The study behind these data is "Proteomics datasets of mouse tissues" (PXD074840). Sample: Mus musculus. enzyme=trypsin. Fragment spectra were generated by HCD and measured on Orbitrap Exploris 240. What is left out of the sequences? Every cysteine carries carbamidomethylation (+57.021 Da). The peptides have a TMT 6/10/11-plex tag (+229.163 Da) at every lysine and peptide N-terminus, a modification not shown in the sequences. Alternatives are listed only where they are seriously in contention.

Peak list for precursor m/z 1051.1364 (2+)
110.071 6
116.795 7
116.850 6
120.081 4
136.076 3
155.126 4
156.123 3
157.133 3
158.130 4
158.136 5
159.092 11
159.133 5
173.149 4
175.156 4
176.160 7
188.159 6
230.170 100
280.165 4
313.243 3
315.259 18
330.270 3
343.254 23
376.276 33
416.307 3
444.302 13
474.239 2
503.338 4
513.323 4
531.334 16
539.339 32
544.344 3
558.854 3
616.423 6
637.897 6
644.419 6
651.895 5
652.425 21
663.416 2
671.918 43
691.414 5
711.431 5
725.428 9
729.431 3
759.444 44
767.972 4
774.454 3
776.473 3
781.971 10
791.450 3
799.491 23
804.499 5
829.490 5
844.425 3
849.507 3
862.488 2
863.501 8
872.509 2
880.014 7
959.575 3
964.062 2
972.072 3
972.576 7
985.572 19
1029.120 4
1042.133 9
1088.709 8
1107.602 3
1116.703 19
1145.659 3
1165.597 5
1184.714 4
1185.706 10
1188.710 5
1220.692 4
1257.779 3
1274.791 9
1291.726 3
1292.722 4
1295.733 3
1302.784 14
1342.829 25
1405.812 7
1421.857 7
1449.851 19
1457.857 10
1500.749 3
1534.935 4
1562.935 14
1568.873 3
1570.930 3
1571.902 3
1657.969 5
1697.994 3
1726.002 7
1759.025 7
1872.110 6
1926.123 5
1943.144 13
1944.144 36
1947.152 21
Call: LTSIDKWFLYK, probability 99%
PTMs: only the fixed ones
Chemical formula: C94[13C]12H164N17[15N]3O23
Precursor mass error: -0.4 ppm
Intensity explained: 71%
Bond coverage: 10 of 10
From protein: Carbamoyl-phosphate synthase [ammonia], mitochondrial (Cps1, Q8C196)
Organism: Mus musculus
Neutral mass: 2100.258 Da
Assignments: 230.170 cleaved tag, 759.444 b5, 671.918 y6^2+, 376.276 y1, 539.339 y2, 1342.829 y6, 799.491 y4, 343.254 b1, 652.425 y3, 985.572 y5, 1116.703 b6, 1449.851 b8, 315.259 a1, 531.334 b3, 1562.935 b9, 1302.784 b7, 444.302 b2, 159.092 imm W, 781.971 b9^2+, 1457.857 y7, 725.428 b8^2+, 1042.133 precursor-H2O^2+, 1274.791 a7, 863.501 b10^2+, 1088.709 a6, 1421.857 a8, 1726.002 b10, 880.014 y10^2+, 1759.025 y10, 644.419 b4, 616.423 a4, 691.414 internal-KWF, 1657.969 y9, 829.490 y9^2+, 651.895 b7^2+, 804.499 internal-KWFL, 120.081 imm F, 1534.935 a9, 513.323 b3-H2O, 503.338 a3, 416.307 a2, 729.431 y7^2+, 558.854 b6^2+, 1570.930 y8, 136.076 imm Y, 544.344 internal-KW, 1697.994 a10